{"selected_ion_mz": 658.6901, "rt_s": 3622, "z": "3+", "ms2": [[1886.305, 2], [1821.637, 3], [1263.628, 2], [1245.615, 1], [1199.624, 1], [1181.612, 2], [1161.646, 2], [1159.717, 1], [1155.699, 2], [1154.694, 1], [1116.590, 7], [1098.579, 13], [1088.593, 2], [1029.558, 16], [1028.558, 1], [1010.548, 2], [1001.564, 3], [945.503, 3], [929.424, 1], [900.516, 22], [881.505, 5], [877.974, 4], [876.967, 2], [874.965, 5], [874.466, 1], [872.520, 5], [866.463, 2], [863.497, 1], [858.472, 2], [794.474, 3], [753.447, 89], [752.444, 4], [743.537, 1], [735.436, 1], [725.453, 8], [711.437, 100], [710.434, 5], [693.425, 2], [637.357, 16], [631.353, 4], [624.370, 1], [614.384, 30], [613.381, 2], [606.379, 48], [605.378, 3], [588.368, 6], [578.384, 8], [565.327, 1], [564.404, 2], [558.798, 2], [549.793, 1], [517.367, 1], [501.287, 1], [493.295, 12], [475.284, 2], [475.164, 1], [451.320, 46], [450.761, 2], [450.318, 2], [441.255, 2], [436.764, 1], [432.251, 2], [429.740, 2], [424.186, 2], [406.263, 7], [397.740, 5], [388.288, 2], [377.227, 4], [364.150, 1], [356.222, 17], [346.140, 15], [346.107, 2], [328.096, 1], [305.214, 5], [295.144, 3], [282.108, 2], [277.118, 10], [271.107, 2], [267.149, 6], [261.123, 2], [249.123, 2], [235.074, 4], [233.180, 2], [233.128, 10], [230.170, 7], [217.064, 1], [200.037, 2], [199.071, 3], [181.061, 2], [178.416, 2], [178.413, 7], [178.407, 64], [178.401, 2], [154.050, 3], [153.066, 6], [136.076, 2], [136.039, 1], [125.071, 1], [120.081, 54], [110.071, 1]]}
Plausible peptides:
1. (tmtpro)-TSIFFESM(ox)PYK(tmtpro): firm
Modified residues: a TMTpro tag on the N-terminus, oxidation on M8 and a TMTpro tag on K11; Elemental formula: C80[13C]14H142N14[15N]4O25S; Cleavages seen: 10 of 10; Observed mass: 1973.048 Da; Cleavage: one end was not made by the enzyme
Marked peaks:
y3: 711.437
b4: 753.447
Imm-F: 120.081
b3: 606.379
y1: 451.320
y2: 614.384
b5: 900.516
y3^2: 356.222
p-64^3: 637.357
b6: 1029.558
internal-FES-18: 346.140
b7-18: 1098.579
b2: 493.295
internal-PY-28: 233.128
internal-FE: 277.118
a3: 578.384
a4: 725.453
b7: 1116.590
b1: 406.263
b3-18: 588.368
internal-FF-28: 267.149
intact tag: 305.214
a5: 872.520
y5-64: 881.505
y4-64^2: 397.740
internal-SM(ox): 235.074
internal-FF: 295.144
y4-64: 794.474
a6: 1001.564
y5: 945.503
Imm-Y: 136.076
y4^2: 429.740
internal-FFE: 424.186
internal-FE-28: 249.123
b2-18: 475.284
a7: 1088.593
y3-18: 693.425
internal-PY: 261.123
y4: 858.472
y6-64: 1010.548
b8: 1263.628
internal-FES: 364.150
internal-SM(ox)-18: 217.064
b8-18: 1245.615
b8-64: 1199.624
b4-18: 735.436

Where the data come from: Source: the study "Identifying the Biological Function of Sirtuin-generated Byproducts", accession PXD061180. Species sampled: Homo sapiens. Sample details: strain: HCT116; material: cell lysate; extract: soluble fraction after 48-58 °C heat gradient; multiplexed treatments: water control, O-acetyl-ADP-ribose, ADP-ribose, nicotinamide, NAD, AMP (1 mM each). Enzymatic digestion was performed using trypsin. The measurements used Orbitrap Fusion Lumos as the mass spectrometer and HCD for fragmentation.